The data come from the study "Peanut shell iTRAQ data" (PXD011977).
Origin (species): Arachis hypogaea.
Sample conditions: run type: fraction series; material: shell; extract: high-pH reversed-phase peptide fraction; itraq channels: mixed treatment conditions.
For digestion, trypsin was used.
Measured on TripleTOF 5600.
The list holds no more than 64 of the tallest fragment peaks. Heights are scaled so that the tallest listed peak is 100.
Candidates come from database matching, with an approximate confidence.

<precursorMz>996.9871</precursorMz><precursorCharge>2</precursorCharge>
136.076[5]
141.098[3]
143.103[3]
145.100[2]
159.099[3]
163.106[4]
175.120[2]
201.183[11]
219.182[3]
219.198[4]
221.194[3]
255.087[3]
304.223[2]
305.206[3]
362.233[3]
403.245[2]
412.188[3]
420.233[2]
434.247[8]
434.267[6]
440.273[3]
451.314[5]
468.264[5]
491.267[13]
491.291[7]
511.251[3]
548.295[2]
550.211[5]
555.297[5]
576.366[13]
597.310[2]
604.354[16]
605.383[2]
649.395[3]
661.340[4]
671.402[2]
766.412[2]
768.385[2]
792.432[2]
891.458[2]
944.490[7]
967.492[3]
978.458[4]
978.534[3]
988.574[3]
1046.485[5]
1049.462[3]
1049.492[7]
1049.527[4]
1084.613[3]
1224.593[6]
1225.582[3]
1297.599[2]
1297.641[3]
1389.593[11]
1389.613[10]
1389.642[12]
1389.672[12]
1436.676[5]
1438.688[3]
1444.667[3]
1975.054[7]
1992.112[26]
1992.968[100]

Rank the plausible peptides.
[+304.2054]-EGIPQDAMWQMNLR, probability 0.99

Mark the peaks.
1992.97 (parent); 604.35 (b3); 576.37 (a3); 491.27 (b2); 1389.64 (y11); 434.25 (b1); 1049.49 (y8); 944.49 (b6); 661.34 (y5); 978.46 (y7); 175.12 (y1)

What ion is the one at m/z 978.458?
The peak at m/z 978.458 is assigned to y7, which represents the last 7 residues (MWQMNLR), charge 1+.